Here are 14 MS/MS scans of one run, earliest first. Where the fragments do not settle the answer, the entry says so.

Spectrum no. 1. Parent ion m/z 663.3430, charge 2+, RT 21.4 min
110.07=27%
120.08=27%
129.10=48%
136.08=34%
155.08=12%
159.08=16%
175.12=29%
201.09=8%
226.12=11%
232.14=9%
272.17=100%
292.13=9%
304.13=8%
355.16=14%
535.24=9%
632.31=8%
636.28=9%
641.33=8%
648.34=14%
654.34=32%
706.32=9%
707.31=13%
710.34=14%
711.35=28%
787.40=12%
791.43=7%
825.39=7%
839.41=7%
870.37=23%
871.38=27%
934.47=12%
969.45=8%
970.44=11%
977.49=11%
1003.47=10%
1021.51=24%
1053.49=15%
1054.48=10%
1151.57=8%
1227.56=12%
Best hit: SSISFLRGESSR, 0.90
Chemical formula: C55H92N18O20 | Mass error: -1.6 ppm | Order not shown by the fragments: S1-R7, G8-E9
Matched peaks: 654.34 p-H2O++, 175.12 y1, 120.08 F immonium, 1021.51 y9-NH3, 787.40 y7-NH3, 934.47 y8-NH3, 977.49 b9, 535.24 y5, 1151.57 b11, 791.43 b7

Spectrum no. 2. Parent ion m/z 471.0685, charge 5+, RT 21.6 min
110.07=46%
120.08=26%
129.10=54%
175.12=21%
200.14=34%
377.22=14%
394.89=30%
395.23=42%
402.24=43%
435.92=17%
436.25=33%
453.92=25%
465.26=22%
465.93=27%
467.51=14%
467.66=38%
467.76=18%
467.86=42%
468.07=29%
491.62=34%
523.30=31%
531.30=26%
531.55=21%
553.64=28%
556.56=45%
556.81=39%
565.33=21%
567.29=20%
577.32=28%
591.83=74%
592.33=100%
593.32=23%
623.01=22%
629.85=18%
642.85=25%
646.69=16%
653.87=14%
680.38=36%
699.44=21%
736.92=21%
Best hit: KTAIAHAWLTEGSGRITINRR, 0.90
Chemical formula: C102H171N35O29 | Mass error: +3.4 ppm | Order not shown by the fragments: K1-I4, G12-R20
Matched peaks: 110.07 H immonium, 467.86 p-NH3^5 M+1, 467.66 p-NH3^5, 680.38 y12++, 491.62 y13+++, 468.07 p-NH3^5 M+2, 553.64 y14+++, 577.32 y15+++, 453.92 y12+++, 623.01 y16+++, 736.92 y13++, 175.12 y1, 565.33 y10++, 629.85 y11++, 646.69 y17+++, 377.22 y10+++

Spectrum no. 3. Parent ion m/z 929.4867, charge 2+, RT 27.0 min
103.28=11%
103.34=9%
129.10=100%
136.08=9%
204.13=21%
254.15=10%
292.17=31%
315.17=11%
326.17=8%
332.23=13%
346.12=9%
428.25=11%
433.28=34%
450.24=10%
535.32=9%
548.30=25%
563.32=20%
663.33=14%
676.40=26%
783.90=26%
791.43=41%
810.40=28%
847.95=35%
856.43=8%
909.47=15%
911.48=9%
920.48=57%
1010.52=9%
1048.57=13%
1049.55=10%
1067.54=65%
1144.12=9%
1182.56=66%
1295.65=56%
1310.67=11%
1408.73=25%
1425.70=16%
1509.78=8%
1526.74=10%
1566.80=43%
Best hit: YKGTLLDGTVFDDTKGK, 0.99
Chemical formula: C83H132N20O28 | Mass error: +3.7 ppm | Order not shown by the fragments: none
Matched peaks: 129.10 y1-H2O, 1182.56 y11, 1067.54 y10, 920.48 p-H2O++, 1295.65 y12, 1566.80 y15, 791.43 b7, 847.95 y16++, 433.28 y4, 292.17 b2, 810.40 y7, 783.90 y15++, 676.40 b6, 1408.73 y13, 548.30 y5, 204.13 y2, 563.32 b5, 1425.70 b13, 909.47 y8, 663.33 y6, 332.23 y3, 1048.57 b10, 1310.67 b12, 1526.74 b14, 450.24 b4, 1010.52 y9, 535.32 a5, 136.08 Y immonium, 1509.78 y14, 856.43 b16++

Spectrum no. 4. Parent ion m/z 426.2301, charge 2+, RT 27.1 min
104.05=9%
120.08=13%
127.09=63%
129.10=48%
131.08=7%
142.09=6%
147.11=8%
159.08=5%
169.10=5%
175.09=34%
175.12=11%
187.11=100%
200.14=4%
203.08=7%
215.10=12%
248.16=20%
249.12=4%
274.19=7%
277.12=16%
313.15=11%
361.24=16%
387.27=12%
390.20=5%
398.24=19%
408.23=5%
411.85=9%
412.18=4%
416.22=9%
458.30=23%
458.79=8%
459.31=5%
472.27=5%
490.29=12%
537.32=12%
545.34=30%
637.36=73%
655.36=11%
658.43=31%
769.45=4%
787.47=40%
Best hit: DVFELTK, 0.99
Chemical formula: C39H62N8O13 | Mass error: +2.4 ppm | Order not shown by the fragments: D1-V2
Matched peaks: 187.11 a2, 637.36 y5, 129.10 y1-H2O, 248.16 y2, 361.24 y3, 120.08 F immonium, 490.29 y4, 215.10 b2, 147.11 y1, 390.20 int FEL, 472.27 y4-H2O
Likely interfering peptide: AMSAKELSALVR, 3+, precursor 425.91. Ions: 175.12 y1, 203.08 b2, 274.19 y2, 387.27 y3, 545.34 y5, 658.43 y6, 787.47 y7

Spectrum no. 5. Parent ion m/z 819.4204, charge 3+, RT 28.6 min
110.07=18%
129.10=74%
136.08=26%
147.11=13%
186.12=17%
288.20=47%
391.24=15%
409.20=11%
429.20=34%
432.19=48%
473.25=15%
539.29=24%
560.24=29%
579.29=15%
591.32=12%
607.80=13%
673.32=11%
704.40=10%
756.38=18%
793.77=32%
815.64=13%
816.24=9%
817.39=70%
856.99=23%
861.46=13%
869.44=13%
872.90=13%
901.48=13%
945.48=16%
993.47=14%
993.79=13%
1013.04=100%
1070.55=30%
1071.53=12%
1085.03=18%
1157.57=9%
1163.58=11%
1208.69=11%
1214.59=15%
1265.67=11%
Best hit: MGKDPITCRPADLIKPGMEDLR, 0.60
Matched peaks: 1013.04 y18++, 817.39 y7, 432.19 b4, 288.20 y2, 1070.55 y19++, 756.38 b14++, 1085.03 b20++, 186.12 int GK, 945.48 y8, 473.25 y8++, 409.20 y7++
Likely interfering peptide: EGRPVPPQYAGLKFFNVYGPNEYHKGGQK, 4+, precursor 820.17. Ions: 147.11 y1, 539.29 b5, 861.46 b8, 1157.57 y10, 1214.59 y11, 1265.67 b12

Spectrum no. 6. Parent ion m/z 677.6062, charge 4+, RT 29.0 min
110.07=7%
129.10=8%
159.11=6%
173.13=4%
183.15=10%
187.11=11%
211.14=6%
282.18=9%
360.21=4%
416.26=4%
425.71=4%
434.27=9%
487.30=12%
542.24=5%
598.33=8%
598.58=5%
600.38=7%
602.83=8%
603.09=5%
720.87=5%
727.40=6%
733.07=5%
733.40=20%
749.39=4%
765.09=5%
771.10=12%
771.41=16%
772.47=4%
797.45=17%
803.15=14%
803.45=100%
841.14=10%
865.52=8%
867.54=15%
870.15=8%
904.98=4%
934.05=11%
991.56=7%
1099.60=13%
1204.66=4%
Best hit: RGLPWHCVELTEEQAKTLKVNQQ, 0.60
Matched peaks: 110.07 H immonium, 425.71 b7++
Likely interfering peptide: VSLPLSEDHSVLRPAHTPGLIAAAVR, 4+, precursor 677.38. Ions: 187.11 b2, 416.26 y4, 487.30 y5, 600.38 y6, 867.54 y9

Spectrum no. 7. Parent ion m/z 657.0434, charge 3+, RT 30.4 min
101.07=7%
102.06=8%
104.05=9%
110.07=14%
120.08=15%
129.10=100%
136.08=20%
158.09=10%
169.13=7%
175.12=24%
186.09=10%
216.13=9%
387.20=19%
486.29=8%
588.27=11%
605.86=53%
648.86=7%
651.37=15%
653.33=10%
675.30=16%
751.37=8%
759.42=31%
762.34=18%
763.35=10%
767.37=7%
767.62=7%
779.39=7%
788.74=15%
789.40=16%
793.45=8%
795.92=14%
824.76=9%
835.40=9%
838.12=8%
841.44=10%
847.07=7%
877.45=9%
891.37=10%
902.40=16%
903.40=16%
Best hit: NRIIFDGRNILSPANLR, 0.70; else NRIIFDGRNILSPANIR, 0.20
Matched peaks, assuming the first: 605.86 y11++, 759.42 b6, 175.12 y1, 651.37 p-NH3+++, 120.08 F immonium, 158.09 y1-NH3, 793.45 y14++

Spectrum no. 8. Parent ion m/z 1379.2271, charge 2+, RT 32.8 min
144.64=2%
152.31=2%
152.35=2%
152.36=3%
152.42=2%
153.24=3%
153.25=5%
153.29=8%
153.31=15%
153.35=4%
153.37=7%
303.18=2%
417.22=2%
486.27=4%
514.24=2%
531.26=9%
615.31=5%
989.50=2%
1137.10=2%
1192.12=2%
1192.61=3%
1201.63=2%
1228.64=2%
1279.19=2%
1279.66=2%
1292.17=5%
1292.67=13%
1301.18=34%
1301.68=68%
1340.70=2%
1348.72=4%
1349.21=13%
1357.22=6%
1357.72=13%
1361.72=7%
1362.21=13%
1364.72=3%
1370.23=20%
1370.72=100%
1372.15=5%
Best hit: SLREELFNLRLQQATGQLENNQR, 0.90
Chemical formula: C116H193N39O39 | Mass error: +2.8 ppm | Order not shown by the fragments: S1-E4, L6-N8, L9-E19
Matched peaks: 1370.72 p-NH3++, 1370.23 p-H2O++, 1292.67 b22++ M+1, 531.26 y4, 1292.17 b22++, 615.31 b5, 486.27 b4, 1192.61 y20-NH3++, 303.18 y2, 417.22 y3, 514.24 y4-NH3, 989.50 b8, 1192.12 y20-H2O++

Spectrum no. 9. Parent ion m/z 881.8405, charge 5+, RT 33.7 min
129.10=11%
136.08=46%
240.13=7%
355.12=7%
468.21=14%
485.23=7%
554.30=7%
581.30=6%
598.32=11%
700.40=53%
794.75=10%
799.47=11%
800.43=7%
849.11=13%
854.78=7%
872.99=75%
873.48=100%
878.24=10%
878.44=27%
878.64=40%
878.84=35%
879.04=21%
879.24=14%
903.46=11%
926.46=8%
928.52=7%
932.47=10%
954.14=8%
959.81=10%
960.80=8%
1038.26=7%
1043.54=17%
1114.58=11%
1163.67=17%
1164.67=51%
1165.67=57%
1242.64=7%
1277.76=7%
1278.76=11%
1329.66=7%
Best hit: QKDGITATFRIVPVSGVEHAEYYYSTYSGAADEVPVNDKK, 0.60
Matched peaks: 700.40 y6, 136.08 Y immonium, 878.64 p-NH3^5 M+1, 878.84 p-NH3^5 M+2, 878.44 p-NH3^5, 879.04 p-NH3^5 M+3, 1043.54 y9, 1114.58 y10, 129.10 y1-H2O, 799.47 y7, 878.24 p-H2O^5, 854.78 b23+++, 240.13 b2-NH3, 800.43 b22+++, 1329.66 y13, 554.30 int PVNDK, 1242.64 y12, 928.52 y8

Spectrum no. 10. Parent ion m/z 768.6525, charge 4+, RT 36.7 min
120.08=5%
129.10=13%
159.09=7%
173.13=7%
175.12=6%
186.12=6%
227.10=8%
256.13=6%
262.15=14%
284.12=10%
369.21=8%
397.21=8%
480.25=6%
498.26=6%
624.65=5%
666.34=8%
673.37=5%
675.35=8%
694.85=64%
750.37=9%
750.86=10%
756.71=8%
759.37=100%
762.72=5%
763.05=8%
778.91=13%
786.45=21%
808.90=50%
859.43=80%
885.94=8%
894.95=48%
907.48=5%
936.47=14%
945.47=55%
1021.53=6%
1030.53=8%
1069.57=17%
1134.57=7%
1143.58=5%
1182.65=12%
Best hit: GKLSWTLPEGITATVEGNQLSVDRAGESR, 0.99
Chemical formula: C131H215N39O46 | Mass error: +4.1 ppm | Order not shown by the fragments: G1-K2, L3-T6, P8-E9, N18-D23, R24-E27
Matched peaks: 759.37 y14++, 859.43 y16++, 694.85 y13++, 945.47 y18++, 808.90 y15++, 894.95 y17++, 786.45 b7, 1069.57 b10, 936.47 y18-H2O++, 262.15 y2, 1182.65 b11, 284.12 int PEG, 750.37 y14-H2O++, 675.35 y6, 666.34 y12++, 885.94 y17-H2O++, 397.21 int LPEG, 1030.53 y20++, 763.05 y22+++ M+1, 369.21 b4-NH3, 227.10 int PE, 159.09 W immonium, 1134.57 y22-H2O++, 175.12 y1, 1021.53 y20-H2O++, 186.12 b2, 498.26 b9-NH3++, 1143.58 y22++, 673.37 b6, 762.72 y22+++

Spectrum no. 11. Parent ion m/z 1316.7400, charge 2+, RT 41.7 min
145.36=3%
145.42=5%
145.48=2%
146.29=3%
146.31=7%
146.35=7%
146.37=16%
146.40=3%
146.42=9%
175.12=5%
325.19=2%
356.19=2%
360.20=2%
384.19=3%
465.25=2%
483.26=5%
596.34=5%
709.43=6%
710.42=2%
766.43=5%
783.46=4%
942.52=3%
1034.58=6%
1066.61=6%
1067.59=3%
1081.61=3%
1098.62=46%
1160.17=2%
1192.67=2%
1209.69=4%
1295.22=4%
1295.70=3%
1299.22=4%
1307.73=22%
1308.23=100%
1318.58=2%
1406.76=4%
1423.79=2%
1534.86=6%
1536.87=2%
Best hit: QSVSVPVQTGILPIDAMIPIGRGQR, 0.90
Chemical formula: C115H198N34O34S | Mass error: +4.7 ppm | Order not shown by the fragments: Q1-V5, P6-I11, P13-D15, A16-I18, P19-R22, G23-Q24
Matched peaks: 1308.23 p-NH3++, 1098.62 y10, 1307.73 p-H2O++, 1534.86 b15, 1066.61 y20++, 483.26 b5-H2O, 766.43 y7-NH3, 596.34 int PVQTGI, 175.12 y1, 783.46 y7, 1209.69 b12, 1406.76 y13-NH3, 384.19 b4-H2O, 1081.61 y10-NH3, 325.19 int PVQ, 1423.79 y13, 1536.87 y14, 360.20 y3, 1192.67 b12-NH3

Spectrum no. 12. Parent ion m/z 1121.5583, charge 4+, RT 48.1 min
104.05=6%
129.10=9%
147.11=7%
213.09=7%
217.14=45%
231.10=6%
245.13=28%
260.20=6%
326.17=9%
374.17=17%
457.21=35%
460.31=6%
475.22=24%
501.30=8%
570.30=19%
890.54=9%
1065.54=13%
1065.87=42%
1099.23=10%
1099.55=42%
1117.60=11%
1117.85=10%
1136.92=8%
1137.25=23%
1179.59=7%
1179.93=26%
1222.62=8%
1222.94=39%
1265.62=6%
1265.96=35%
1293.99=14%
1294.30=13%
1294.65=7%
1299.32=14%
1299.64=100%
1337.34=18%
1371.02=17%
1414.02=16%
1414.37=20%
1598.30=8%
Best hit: MIETITEEQLTPQQAEFWVRARQAVDMNNYPYAVSLLK, 0.90
Chemical formula: C200H312N52O61S2 | Mass error: -6.9 ppm | Order not shown by the fragments: M1-I2, P12-Y30, P31-V34, S35-L36
Matched peaks: 217.14 a2, 1065.87 y27+++ M+1, 457.21 b4-H2O, 245.13 b2, 1179.93 y30+++ M+1, 475.22 b4, 1137.25 y29+++ M+1, 570.30 b5-H2O, 374.17 b3, 1299.32 y33+++, 1065.54 y27+++, 1099.23 y28+++, 129.10 y1-H2O, 890.54 y8, 1222.62 y31+++, 1136.92 y29+++, 1179.59 y30+++, 147.11 y1, 460.31 y4, 1265.62 y32+++, 104.05 M immonium, 260.20 y2

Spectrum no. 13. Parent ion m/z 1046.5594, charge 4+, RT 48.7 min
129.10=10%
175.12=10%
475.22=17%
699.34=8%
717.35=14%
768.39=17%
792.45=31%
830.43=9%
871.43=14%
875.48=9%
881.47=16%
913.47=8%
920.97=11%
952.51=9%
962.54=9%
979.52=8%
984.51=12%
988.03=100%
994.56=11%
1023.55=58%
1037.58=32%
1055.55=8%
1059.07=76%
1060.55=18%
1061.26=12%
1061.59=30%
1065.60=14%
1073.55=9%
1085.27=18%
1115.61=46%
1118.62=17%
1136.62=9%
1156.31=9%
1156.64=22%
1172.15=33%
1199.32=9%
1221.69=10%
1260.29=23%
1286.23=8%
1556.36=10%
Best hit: LTMELELTAAPEGKEQVLLAAPEGELLAVMKDGTVGFRR, 0.90
Chemical formula: C184H308N48O58S2 | Mass error: +0.4 ppm | Order not shown by the fragments: L1-E4, T8-A10, P11-Q16, P22-D32, G33-R38
Matched peaks: 988.03 y18++, 1059.07 y20++, 1023.55 y19++, 1115.61 y21++, 1172.15 y22++, 1037.58 y29+++, 792.45 y7, 1156.64 y33+++ M+1, 475.22 b4, 1118.62 y32+++, 871.43 b16++, 717.35 b6, 984.51 b9-H2O, 920.97 b17++, 1221.69 y23++, 175.12 y1, 1156.31 y33+++, 1199.32 y34+++, 830.43 b7, 1073.55 b10, 1055.55 b10-H2O, 979.52 y18-NH3++, 913.47 b8-H2O, 699.34 b6-H2O

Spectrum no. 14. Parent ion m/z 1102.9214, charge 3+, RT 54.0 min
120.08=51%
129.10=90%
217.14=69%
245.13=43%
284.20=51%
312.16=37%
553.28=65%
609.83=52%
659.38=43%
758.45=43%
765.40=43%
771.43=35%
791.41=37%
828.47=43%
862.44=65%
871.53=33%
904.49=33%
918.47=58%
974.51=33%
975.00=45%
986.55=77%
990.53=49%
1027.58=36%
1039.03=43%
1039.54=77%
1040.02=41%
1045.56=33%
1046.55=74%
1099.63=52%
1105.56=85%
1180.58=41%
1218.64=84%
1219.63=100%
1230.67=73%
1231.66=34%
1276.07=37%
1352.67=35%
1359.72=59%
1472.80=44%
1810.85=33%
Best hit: GRIETYAAKDIPVDASFLEMLDIVNEGLVK, 0.90
Chemical formula: C148H240N36O47S | Mass error: +6.2 ppm | Order not shown by the fragments: G1-A7, P12-D14, A15-F17, N25-K30
Matched peaks: 1219.63 b11 M+1, 129.10 y1-H2O, 1105.56 b10, 1218.64 b11, 986.55 y9, 1039.54 b19++ M+1, 1230.67 y11, 217.14 int ML-CO, 553.28 b10++, 862.44 b8, 1359.72 y12, 1099.63 y10, 609.83 b11++, 120.08 F immonium, 990.53 b9, 1472.80 y13, 659.38 y6, 245.13 int ML, 765.40 b14++, 1039.03 b19++, 758.45 y7, 312.16 int PVD, 791.41 b7, 974.51 b18++, 871.53 y8

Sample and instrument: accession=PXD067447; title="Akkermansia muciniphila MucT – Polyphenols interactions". The material is from Akkermansia muciniphila ATCC BAA-835. Experimental condition: strain: MucT (ATCC BAA-835); material: cells; medium: basal medium; treatment: vehicle control; time: 21 h. Protease for the digest: trypsin. Data were collected with HCD fragmentation on Orbitrap Exploris 480.